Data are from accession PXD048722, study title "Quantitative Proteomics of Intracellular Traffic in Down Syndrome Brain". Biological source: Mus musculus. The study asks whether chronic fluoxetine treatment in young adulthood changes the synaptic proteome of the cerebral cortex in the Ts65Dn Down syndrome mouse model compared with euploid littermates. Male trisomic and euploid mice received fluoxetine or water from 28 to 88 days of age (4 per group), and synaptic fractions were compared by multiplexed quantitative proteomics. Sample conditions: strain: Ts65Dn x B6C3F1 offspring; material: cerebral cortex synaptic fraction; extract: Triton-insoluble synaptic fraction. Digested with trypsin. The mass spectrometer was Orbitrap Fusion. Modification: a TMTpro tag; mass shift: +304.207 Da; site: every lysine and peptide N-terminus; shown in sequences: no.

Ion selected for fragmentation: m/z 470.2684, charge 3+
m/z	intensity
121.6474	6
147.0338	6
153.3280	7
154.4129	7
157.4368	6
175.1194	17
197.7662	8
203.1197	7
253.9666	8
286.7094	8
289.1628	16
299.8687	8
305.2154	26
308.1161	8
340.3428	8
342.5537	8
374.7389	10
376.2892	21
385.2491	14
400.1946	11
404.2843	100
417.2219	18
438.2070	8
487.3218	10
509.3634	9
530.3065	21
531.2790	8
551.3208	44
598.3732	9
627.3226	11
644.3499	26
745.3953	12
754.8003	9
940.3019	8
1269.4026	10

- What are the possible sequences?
  1) VM[Oxidation]LTNIQNR - confident

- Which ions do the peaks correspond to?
  y1 = 175.1194; y2 = 289.1628; intact tag = 305.2154; a1 = 376.2892; y3-NH3 = 400.1946; b1 = 404.2843; y3 = 417.2219; b2-CH4SO = 487.3218; y4 = 530.3065; b2 = 551.3208; y5-NH3 = 627.3226; y5 = 644.3499; y6 = 745.3953

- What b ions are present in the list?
  b1 and b2.

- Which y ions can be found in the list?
  y1, y2, y3, y4, y5 and y6.